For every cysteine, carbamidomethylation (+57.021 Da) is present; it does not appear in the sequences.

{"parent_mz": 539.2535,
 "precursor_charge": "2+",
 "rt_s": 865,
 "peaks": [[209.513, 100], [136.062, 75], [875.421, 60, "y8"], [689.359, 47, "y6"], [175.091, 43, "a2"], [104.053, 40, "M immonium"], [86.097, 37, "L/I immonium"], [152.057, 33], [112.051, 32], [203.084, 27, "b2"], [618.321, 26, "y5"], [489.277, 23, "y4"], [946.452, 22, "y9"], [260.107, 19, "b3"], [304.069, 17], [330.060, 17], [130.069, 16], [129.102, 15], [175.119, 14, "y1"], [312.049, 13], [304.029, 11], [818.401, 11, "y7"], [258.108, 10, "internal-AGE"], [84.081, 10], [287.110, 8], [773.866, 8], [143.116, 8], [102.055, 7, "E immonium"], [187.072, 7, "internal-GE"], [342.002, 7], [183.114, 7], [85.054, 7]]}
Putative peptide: MAGEAESNLR [0.99]
Mods: none; Molecular formula: C42H72N14O17S; Precursor mass error: +0.4 ppm; Share of listed intensity explained: 51%; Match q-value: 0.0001; Species: Toxoplasma gondii; Measured neutral mass: 1076.492 Da

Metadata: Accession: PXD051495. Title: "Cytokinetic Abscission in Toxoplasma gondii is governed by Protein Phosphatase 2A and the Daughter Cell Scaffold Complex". The sample under study is from Toxoplasma gondii. The proteins had been digested by trypsin. Spectra from Q Exactive HF.